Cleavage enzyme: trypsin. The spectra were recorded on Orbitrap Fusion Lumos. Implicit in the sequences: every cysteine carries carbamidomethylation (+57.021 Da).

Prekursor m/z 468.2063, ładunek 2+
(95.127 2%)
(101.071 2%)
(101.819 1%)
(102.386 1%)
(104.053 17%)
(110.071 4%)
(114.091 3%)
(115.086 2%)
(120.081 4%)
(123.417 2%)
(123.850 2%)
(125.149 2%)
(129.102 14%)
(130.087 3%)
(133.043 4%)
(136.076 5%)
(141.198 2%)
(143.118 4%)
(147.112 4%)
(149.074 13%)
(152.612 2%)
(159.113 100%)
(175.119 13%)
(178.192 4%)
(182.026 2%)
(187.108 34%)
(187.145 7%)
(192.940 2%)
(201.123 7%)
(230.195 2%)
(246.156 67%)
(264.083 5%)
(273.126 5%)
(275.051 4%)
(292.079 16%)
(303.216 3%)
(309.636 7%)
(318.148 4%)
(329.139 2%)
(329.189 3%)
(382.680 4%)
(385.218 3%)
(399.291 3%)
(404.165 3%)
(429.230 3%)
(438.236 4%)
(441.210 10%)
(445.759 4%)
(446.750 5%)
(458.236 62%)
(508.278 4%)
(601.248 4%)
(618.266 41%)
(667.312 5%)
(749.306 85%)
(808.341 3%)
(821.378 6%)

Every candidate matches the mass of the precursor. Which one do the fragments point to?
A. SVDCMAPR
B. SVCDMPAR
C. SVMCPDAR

Option: C; peptide: SVMCPDAR.

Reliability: firm, 98%
Marked peaks:
159.113: a2
749.306: y6
246.156: y2
458.236: y4
618.266: y5
187.108: b2
104.053: imm(M)
292.079: int. MC
175.119: y1
441.210: y4-NH3
309.636: y5²⁺
264.083: int. MC-CO
133.043: imm(C(cam))
318.148: b3